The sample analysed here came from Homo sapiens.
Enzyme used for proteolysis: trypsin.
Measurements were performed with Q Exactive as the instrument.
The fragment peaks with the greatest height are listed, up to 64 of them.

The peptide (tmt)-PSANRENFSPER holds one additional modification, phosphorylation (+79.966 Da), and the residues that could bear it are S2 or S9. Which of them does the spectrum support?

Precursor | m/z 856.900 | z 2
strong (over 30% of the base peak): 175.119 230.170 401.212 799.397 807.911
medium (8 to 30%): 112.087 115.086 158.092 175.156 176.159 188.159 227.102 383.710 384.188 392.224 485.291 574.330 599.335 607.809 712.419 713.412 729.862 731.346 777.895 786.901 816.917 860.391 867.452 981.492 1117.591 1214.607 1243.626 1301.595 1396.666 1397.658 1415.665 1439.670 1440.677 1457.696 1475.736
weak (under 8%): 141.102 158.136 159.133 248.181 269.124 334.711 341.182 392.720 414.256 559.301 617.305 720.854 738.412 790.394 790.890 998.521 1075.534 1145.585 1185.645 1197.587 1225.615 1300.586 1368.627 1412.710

Looking at b2 at 414.256, b3 at 485.291 and b4 at 599.335, the match is with S9, not with S2. The site is S9, and the peptide is written (tmt)-PSANRENFS(ph)PER.

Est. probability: 0.99
Peak labels:
807.911 precursor-H3PO4^2
230.170 whole tag
175.119 y1
401.212 y3
112.087 immonium R-NH3
1214.607 b9-H3PO4
158.092 y1-NH3
1117.591 a8
384.188 y3-NH3
860.391 y7-H3PO4
599.335 b4
731.346 y6-H3PO4
607.809 b9-H3PO4^2
867.452 b6-NH3
485.291 b3
981.492 b7-NH3
414.256 b2
998.521 b7
617.305 y5-H3PO4
720.854 b11-H3PO4^2
738.412 b5-NH3
1145.585 b8